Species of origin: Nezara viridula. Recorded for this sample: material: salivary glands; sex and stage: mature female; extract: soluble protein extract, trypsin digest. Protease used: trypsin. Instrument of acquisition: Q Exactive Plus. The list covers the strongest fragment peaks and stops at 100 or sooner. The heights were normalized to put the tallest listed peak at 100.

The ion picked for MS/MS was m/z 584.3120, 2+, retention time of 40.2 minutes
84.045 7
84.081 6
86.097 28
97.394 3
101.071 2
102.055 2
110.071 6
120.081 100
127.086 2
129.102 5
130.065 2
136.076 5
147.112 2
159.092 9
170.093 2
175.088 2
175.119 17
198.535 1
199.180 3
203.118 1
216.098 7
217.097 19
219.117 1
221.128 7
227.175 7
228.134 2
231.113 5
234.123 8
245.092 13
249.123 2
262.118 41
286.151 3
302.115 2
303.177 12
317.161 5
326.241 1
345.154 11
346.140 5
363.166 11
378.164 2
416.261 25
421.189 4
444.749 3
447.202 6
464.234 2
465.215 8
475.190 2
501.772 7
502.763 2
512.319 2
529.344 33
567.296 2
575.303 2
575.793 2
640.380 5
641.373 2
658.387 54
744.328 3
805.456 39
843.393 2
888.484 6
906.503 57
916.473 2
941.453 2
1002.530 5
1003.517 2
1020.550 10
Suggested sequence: FNTFEILQR
Chance of being right: 99%
Elemental formula: C54H82N14O15
Precursor mass error: +0.9 ppm
Matched intensity: 83%
Cleavages seen: 8 of 8
Protein: MICOS complex subunit MIC60 (NEZAVI_LOCUS7205, A0A9P0H8N2)
Location: 145-153
Taxon: Nezara viridula
Precursor neutral mass: 1166.609 Da
Assigned peaks:
84.045: immonium E-H2O
86.097: immonium L/I
101.071: immonium Q
102.055: immonium E
120.081: immonium F
175.119: y1
199.180: internal IL-CO
216.098: internal NT
221.128: internal TF-CO
227.175: internal IL
231.113: internal TF-H2O
234.123: a2
245.092: b2-NH3
249.123: internal TF
262.118: b2
286.151: y2-NH3
303.177: y2
345.154: b3-H2O
346.140: b3-NH3
363.166: b3
378.164: internal TFE
416.261: y3
444.749: y7-H2O(2+)
501.772: y8-H2O(2+)
512.319: y4-NH3
529.344: y4
575.303: precursor-H2O(2+)
575.793: precursor-NH3(2+)
640.380: y5-H2O
658.387: y5
805.456: y6
888.484: y7-H2O
906.503: y7
1002.530: y8-H2O
1003.517: y8-NH3
1020.550: y8